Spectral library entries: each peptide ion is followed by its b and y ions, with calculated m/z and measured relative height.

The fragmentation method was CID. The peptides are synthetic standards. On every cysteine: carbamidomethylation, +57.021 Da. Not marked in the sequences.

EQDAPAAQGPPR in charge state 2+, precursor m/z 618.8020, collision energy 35
979.496,9 y10
868.380,3 b9
864.469,5 y9
811.358,4 b8
793.432,100 y8
696.379,4 y7
683.299,2 b7
625.342,13 y6
554.305,17 y5
490.251,1 y10^2
444.173,6 b4
432.738,4 y9^2
426.246,64 y4
397.219,27 y8^2
373.135,1 b3
369.224,17 y3
258.108,2 b2

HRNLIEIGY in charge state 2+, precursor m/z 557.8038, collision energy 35
977.541,1 y8
933.526,6 b8
876.505,14 b7
821.440,1 y7
763.421,50 b6
634.378,32 b5
594.313,2 y5
521.294,10 b4
481.229,6 y4
467.267,83 b8^2
438.756,100 b7^2
408.210,1 b3
382.214,65 b6^2
352.187,10 y3
317.693,7 b5^2
294.167,3 b2
261.151,2 b4^2
239.103,13 y2
182.081,6 y1

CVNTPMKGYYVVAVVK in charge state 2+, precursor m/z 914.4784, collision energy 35
1681.844,3 b15
1582.776,7 b14
1483.707,4 b13
1412.670,3 b12
1256.707,100 y11
888.407,6 b8
841.426,4 b15^2
791.891,3 b14^2
784.929,2 y14^2
777.487,2 y7
742.357,1 b13^2
727.907,1 y13^2
677.384,1 y12^2
657.305,1 b11^2
572.250,10 b5
526.239,1 b9^2
416.287,5 y4
345.250,7 y3

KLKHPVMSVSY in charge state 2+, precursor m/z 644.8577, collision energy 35
1160.613,10 y10
1107.634,7 b10
1047.529,11 y9
1020.602,34 b9
921.534,11 b8
919.434,31 y8
834.502,25 b7
782.375,39 y7
703.461,18 b6
685.323,7 y6
604.393,3 b5
586.254,9 y5
580.810,11 y10^2
554.321,100 b10^2
510.805,82 b9^2
507.340,21 b4
461.271,8 b8^2
455.214,4 y4
417.755,3 b7^2
370.281,18 b3
368.182,2 y3
352.234,2 b6^2
269.113,21 y2
242.186,7 b2
182.081,1 y1

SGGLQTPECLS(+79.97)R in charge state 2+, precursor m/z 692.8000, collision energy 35
1210.481,1 b11
1183.518,1 y9
1070.434,1 y8
1043.483,4 b10
942.375,46 y7
930.399,1 b9
841.327,100 y6
770.368,6 b8
744.275,9 y5
649.284,14 y11^2
641.325,5 b7
620.773,6 y10^2
615.232,14 y4
592.263,6 y9^2
544.273,30 b6
535.720,13 y8^2
471.691,3 y7^2
455.201,1 y3
443.225,18 b5
421.167,3 y6^2
342.117,7 y2
315.166,18 b4
202.082,2 b3